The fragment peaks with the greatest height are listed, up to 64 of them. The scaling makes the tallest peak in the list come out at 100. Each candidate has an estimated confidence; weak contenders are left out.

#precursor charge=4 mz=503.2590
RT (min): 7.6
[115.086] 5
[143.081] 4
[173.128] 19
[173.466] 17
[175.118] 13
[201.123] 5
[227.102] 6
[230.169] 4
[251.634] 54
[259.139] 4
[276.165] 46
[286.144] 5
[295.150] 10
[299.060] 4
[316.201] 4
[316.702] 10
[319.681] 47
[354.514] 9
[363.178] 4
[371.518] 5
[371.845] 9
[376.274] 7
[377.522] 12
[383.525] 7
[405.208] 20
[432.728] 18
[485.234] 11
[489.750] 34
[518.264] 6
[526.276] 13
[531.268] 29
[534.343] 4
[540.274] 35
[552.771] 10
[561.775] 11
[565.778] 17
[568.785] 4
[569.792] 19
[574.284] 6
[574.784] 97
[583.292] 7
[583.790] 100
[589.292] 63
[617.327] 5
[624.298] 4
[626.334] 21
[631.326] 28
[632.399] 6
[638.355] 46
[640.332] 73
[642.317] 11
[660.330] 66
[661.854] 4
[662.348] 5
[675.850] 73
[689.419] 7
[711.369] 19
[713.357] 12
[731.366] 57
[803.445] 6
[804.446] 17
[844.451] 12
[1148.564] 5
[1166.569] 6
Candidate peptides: {"[TMT6plex]-RHDPENTSLAASPETR": "very strong"}
Elemental formula: C80[13C]4H137N26[15N]O30
Monoisotopic mass: 2009.0129 Da
Error: -3.0 ppm
Matched intensity: 80%
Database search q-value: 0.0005
Source protein: Acetyl-CoA carboxylase-like protein (CTHT_0021690, G0S3L5)
Location: 2191-2206
Taxon: Chaetomium thermophilum
Precursor neutral mass: 2009.007 Da
Residues the ladder does not order: R1-D3, P4-E5
Marked peaks: y1 175.118 | y2 276.165 | y3 405.208 | y4^2 251.634 | y5 589.292 | y5^2 295.150 | y6 660.330 | y7 731.366 | y8 844.451 | b3 638.355 | b3^2 319.681 | b5^2 432.728 | b6^2 489.750 | b7^2 540.274 | b8 1166.569 | b8^2 583.790 | b9^2 640.332 | b10^2 675.850 | b11^2 711.369 | y2-17 259.139 | y4-17 485.234 | y5-18^2 286.144 | y6-18 642.317 | y7-18 713.357 | b7-18^2 531.268 | b8-18 1148.564 | b8-18^2 574.784 | b9-18^2 631.326 | int(AA-28) 115.086 | int(AA) 143.081 | int(SL-28) 173.128 | int(SL) 201.123 | int(PE) 227.102 | whole tag 230.169

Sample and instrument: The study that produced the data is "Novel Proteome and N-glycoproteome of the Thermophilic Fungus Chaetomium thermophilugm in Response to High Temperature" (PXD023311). The sample analysed here came from Thermochaetoides thermophila. Conditions of this sample: strain: CGMCC 3.17990; material: mycelium; medium: CCM medium; time: 3 days growth; temperature: 30, 50 and 55 °C mixed in one TMT set; fraction: 5. Proteolysis: trypsin. MS instrument: Q Exactive Plus | fragmentation: HCD.